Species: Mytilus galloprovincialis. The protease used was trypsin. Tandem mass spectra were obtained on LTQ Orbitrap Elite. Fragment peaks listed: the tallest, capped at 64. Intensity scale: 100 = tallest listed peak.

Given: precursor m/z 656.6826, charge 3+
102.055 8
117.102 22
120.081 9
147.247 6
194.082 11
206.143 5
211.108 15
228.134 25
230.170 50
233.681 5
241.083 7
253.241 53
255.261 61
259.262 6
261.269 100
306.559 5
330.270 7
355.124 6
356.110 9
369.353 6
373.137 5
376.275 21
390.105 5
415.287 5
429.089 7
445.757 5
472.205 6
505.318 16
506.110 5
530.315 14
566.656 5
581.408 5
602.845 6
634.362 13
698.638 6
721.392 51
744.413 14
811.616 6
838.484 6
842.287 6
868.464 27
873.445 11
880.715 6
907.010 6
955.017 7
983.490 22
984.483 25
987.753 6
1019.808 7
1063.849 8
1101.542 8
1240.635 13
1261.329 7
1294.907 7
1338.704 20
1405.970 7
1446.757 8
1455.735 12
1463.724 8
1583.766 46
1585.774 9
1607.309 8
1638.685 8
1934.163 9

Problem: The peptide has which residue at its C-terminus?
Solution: K (lysine).

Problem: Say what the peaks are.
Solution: 376.275 y1+ +K(tmt), 505.318 y2+ +E, 634.362 y3+ +E, 721.392 y4+ +S, 868.464 y5+ +F, 983.490 y6+ +D, 228.134 b2+ +VQ, 472.205 b4+ +ED, 1463.724 b11+, 211.108 b2-NH3+, 355.124 QED-H2O internal, 373.137 QED internal, 530.315 GK(tmt)D internal, 102.055 imm. E, 120.081 imm. F, 230.170 tag ion

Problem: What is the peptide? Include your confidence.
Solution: VQEDVGK(tmt)DFSEEK(tmt) 0.99

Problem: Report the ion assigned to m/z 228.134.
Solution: m/z 228.134, ion b2+, the first 2 residues (VQ), charge 1+.